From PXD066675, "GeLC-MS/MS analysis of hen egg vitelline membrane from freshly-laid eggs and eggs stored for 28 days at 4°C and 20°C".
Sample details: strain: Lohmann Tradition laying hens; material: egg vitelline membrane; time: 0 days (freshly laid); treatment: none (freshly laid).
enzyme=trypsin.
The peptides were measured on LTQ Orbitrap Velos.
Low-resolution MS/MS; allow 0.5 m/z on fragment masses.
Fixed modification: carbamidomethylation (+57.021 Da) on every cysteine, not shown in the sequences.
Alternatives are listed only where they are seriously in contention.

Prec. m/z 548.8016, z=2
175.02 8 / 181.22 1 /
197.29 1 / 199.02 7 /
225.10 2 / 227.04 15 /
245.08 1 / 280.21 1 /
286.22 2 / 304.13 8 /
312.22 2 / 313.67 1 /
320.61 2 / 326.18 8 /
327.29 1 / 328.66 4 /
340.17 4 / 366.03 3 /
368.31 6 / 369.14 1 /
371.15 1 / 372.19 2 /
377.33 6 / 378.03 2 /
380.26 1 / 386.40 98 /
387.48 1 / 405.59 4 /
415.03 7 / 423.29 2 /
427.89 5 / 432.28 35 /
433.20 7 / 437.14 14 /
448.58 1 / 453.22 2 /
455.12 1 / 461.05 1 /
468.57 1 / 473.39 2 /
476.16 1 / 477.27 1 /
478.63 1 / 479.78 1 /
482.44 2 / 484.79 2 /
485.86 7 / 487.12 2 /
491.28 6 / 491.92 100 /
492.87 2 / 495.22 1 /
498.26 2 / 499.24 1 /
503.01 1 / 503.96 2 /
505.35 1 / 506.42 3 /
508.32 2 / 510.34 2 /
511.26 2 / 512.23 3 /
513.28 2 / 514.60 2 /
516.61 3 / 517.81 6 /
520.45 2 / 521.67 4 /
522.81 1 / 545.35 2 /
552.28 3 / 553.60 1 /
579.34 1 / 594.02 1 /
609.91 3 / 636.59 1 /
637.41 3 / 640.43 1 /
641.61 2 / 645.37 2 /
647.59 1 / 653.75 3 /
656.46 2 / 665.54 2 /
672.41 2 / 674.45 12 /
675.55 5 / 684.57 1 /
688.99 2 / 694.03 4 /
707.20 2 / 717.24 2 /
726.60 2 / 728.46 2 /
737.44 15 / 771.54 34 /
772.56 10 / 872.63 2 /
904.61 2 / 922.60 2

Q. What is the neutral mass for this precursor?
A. 1095.589 Da [(m/z − 1.00728) × 2].

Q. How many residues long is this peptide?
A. Residue count: 9.

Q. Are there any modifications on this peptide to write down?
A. Reportable modification: yes; cyclisation to pyroglutamate on the N-terminus.

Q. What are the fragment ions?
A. 175.02 y1, 304.13 y2, 432.28 y3, 545.35 y4, 674.45 y5, 771.54 y6, 386.40 y6(2+), 437.14 y7(2+), 326.18 b3, 552.28 b5, 665.54 b6, 922.60 b8, 656.46 y5-H2O, 433.20 y3 M+1, 675.55 y5 M+1, 772.56 y6 M+1

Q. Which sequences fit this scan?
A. {"[Gln->pyro-Glu]-QLTPEIKER": 0.99}

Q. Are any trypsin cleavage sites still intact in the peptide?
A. 1 found, after K7.

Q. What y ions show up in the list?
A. y1, y2, y3, y4, y5, y6 and y7.